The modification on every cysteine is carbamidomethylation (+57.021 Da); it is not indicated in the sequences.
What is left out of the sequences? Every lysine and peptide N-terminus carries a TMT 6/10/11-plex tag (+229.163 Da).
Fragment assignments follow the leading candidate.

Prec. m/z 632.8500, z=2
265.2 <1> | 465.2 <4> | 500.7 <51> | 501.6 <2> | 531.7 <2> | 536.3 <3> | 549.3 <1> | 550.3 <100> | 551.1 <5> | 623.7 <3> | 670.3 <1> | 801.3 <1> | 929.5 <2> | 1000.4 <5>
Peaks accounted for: precursor-H2O++ = 623.7, b4 = 670.3, b5 = 801.3, b6 = 929.5, b7 = 1000.4
Putative peptide: INNVMQAVF
ID confidence: strong
PTMs: only the fixed ones | Mass error: +0.5 ppm | Source protein: Pyruvate:ferredoxin oxidoreductase (PAPYR_12211, A0ABQ8U3W5) | Position in protein: 1274-1282 | Measured neutral mass: 1263.685 Da | Cleavage: one end was not made by the enzyme

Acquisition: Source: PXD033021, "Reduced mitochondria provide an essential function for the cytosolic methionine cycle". Sample species: Paratrimastix pyriformis. Sample details: material: cells; tmt channels: differential centrifugation subcellular fractions (LOPIT). Peptides were produced with trypsin as the protease. Spectra were acquired by CID fragmentation; the instrument was Orbitrap Fusion. Fragment m/z values are accurate only to about 0.5.